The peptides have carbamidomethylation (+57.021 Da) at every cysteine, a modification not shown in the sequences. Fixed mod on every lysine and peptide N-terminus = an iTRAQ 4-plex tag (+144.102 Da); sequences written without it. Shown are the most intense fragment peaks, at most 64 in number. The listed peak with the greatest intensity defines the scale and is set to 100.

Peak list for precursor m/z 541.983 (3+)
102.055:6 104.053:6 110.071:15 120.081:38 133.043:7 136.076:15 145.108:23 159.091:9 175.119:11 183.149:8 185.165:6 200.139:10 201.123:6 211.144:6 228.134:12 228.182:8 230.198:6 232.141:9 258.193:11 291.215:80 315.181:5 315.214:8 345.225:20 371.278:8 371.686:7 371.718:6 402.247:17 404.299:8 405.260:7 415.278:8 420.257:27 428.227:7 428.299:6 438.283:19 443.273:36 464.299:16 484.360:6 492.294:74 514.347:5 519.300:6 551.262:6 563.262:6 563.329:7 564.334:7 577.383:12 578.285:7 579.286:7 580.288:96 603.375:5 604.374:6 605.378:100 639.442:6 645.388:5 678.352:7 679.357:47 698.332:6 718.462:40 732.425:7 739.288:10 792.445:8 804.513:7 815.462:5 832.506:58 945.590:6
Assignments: 291.215 [y1 +K] | 420.257 [y2 +E] | 580.288 [y3 +C] | 679.357 [y4 +V] | 792.445 [y5 +I] | 232.141 [b1 +S] | 345.225 [b2 +I] | 492.294 [b3 +F] | 605.378 [b4 +L] | 718.462 [b5 +L] | 832.506 [b6 +N] | 945.590 [b7 +I] | 402.247 [y2-18] | 563.262 [y3-17] | 464.299 [a3] | 577.383 [a4] | 804.513 [a6] | 200.139 [internal LN-28] | 228.134 [internal LN] | 102.055 [immonium E] | 120.081 [immonium F] | 133.043 [immonium C(cam)] | 145.108 [whole tag]
Sequence: SIFLLNIVCEK - confident
Modifications: only the fixed ones | Theoretical neutral mass: 1622.9309 Da | Intensity explained: 68% | Backbone bonds with an ion: 10 of 10 | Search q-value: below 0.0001 | Protein match: Fibrous sheath-interacting protein 2 (Fsip2, A2ARZ3) | Protein positions: 3765-3775 | Organism: Mus musculus | Residues the ladder does not order: none

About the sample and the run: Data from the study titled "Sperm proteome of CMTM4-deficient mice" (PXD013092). Sampled organism(s): Mus musculus. Experimental condition: material: sperm; itraq mix: Cmtm4 knockout and wild type. Cleavage enzyme: trypsin. Instrument of acquisition: Q Exactive.